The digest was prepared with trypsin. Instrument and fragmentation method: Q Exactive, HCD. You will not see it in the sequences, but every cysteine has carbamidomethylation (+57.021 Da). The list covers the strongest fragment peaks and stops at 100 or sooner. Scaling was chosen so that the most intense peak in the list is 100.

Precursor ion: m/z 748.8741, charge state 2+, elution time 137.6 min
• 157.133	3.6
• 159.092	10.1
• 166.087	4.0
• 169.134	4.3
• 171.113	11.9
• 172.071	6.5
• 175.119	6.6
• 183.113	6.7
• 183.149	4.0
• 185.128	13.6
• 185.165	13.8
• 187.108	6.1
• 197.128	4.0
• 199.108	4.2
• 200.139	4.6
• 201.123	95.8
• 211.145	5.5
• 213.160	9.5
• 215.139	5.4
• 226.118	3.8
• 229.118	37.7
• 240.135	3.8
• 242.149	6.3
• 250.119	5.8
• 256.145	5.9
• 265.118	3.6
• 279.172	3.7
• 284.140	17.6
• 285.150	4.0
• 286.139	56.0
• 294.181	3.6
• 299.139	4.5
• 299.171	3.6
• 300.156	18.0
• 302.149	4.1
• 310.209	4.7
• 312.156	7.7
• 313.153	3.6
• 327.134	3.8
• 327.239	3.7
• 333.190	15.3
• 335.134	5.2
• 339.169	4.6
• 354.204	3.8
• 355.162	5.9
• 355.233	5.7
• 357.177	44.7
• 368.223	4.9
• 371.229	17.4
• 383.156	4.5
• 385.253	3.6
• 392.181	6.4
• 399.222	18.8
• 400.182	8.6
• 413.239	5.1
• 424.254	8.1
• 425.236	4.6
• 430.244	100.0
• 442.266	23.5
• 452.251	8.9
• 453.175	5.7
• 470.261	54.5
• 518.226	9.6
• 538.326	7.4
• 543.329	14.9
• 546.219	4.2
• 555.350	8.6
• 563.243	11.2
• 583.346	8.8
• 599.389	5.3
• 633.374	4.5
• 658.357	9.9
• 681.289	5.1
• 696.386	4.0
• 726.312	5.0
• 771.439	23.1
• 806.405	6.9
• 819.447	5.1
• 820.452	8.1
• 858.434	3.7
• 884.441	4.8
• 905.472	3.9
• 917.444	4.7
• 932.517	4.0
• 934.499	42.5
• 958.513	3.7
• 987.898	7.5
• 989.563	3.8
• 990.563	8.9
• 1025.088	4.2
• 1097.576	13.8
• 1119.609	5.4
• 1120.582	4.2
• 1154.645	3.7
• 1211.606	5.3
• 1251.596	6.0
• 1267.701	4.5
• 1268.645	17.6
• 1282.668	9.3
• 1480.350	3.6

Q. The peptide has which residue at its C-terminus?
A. Lysine, written K.

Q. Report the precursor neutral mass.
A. 1495.734 Da. Working: subtract the proton mass 1.00728 from the m/z, then multiply by 2.

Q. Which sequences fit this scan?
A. DLGNYYLDIPWK, probability 99%

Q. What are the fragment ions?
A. 159.09 = immonium W | 171.11 = internal LG | 172.07 = internal GN | 183.15 = internal IP-28 | 201.12 = a2 | 211.15 = internal IP | 229.12 = b2 | 256.15 = internal PW-28 | 284.14 = internal PW | 286.14 = b3 | 299.14 = internal YY-28 | 327.13 = internal YY | 333.19 = y2 | 335.13 = internal GNY | 383.16 = b4-17 | 392.18 = internal YLD | 400.18 = b4 | 430.24 = y3 | 543.33 = y4 | 546.22 = b5-17 | 563.24 = b5 | 658.36 = y5 | 726.31 = b6 | 771.44 = y6 | 934.50 = y7 | 1097.58 = y8 | 1211.61 = y9 | 1251.60 = y10-17 | 1268.65 = y10

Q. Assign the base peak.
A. mz=430.244; ion=y3; description=the last 3 residues (PWK), charge 1+

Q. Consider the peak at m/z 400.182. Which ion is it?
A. Assignment for m/z 400.182: b4, i.e. the first 4 residues (DLGN), charge 1+.

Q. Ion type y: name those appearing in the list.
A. y2, y3, y4, y5, y6, y7, y8, y9 and y10.

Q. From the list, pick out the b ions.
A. b2, b3, b4, b5 and b6.